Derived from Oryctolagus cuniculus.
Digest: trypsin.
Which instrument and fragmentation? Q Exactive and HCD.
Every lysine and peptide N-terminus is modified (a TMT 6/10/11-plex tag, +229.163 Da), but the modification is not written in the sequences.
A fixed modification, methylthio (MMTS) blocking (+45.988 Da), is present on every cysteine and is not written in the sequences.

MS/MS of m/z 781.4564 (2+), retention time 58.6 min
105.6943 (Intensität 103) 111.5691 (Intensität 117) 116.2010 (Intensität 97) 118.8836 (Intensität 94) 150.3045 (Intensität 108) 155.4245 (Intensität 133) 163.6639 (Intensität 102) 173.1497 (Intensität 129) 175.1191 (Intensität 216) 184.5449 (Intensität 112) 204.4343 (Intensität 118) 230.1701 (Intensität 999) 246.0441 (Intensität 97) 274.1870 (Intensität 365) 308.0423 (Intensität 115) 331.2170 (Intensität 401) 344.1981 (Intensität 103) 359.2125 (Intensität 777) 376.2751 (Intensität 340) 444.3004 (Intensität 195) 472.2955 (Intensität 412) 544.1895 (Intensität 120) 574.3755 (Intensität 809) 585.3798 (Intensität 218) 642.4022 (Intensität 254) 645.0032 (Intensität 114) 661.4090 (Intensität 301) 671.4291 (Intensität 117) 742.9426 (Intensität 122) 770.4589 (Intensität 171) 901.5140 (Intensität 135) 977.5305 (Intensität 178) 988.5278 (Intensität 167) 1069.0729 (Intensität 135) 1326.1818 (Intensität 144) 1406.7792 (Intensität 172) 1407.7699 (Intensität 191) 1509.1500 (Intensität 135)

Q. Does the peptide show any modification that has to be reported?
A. Nope.

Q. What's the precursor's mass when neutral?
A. Mass (neutral) 1560.898 Da, computed as (m/z − 1.00728) × 2.

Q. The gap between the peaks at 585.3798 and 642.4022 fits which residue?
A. The gap amounts to 57.0224; the matching residue is glycine (G) at residue mass 57.0215.

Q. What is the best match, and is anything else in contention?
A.
1. EILGQMSPTK (99%)

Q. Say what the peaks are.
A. 230.1701 whole tag | 574.3755 y3 | 359.2125 b1 | 472.2955 b2 | 331.2170 a1 | 376.2751 y1 | 661.4090 y4 | 642.4022 b4 | 585.3798 b3 | 444.3004 a2 | 977.5305 y7 | 770.4589 b5 | 988.5278 b7

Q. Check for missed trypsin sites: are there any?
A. Missed cleavages: none.

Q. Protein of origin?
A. Microtubule associated protein 1A (MAP1A, G1SNP7), residues 1583 to 1592.